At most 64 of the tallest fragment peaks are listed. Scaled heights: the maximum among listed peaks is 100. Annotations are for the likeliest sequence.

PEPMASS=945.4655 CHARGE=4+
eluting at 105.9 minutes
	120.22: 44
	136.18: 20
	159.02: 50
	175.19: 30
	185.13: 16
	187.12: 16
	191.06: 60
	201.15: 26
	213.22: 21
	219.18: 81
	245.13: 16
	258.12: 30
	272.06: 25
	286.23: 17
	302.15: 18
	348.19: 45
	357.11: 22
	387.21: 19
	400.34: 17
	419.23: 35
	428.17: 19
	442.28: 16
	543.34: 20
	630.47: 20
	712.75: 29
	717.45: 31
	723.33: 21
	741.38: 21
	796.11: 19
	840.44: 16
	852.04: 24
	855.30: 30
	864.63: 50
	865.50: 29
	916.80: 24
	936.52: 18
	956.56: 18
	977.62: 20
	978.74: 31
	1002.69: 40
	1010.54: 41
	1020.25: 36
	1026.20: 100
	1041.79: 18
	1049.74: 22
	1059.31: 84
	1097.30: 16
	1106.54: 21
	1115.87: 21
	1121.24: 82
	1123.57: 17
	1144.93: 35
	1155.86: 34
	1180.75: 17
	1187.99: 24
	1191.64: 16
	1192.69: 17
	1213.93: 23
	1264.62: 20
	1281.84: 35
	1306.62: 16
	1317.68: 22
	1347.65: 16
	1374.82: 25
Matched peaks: 175.19 [y1 +R], 543.34 [y5], 630.47 [y6 +S], 717.45 [y7 +S], 977.62 [y9 +LF], 1191.64 [y11 +DV], 1306.62 [y12 +D], 796.11 [y14(2+) +FH], 956.56 [y17(2+) +LAH], 1041.79 [y19(2+) +AV], 1155.86 [y21(2+) +VE], 1281.84 [y23(2+) +HD], 916.80 [y25(3+) +NA], 978.74 [y26(3+) +W], 1026.20 [y28(3+) +AA], 1059.31 [y29(3+) +V], 1121.24 [y30(3+) +W], 1187.99 [y32(3+) +EA], 219.18 [b2 +FA], 348.19 [b3 +E], 419.23 [b4 +A], 258.12 [y2-H2O], 1097.30 [y20-H2O(2+)], 201.15 [b2-H2O], 191.06 [a2], 864.63 [y8 or y15(2+)], 1144.93 [y31(3+) or b31(3+)], 120.22 [imm F], 159.02 [imm W]
Best match: FAEAWVAAWNAHDVEAVLAHFHDDVLFSSPVATR (prob. 0.99)
Molecular formula: C175H248N46O49 | Monoisotopic mass: 3777.8328 Da | Share of listed intensity explained: 59% | Bond coverage: 19 of 33 | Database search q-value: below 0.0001 | Taxon: Mycolicibacterium smegmatis | Precursor neutral mass: 3777.833 Da

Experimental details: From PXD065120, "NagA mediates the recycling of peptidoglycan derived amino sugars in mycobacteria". Origin (species): Mycolicibacterium smegmatis. The peptides result from digestion with trypsin. Instrument used: Orbitrap Fusion. Fragment tolerance: 0.5 m/z.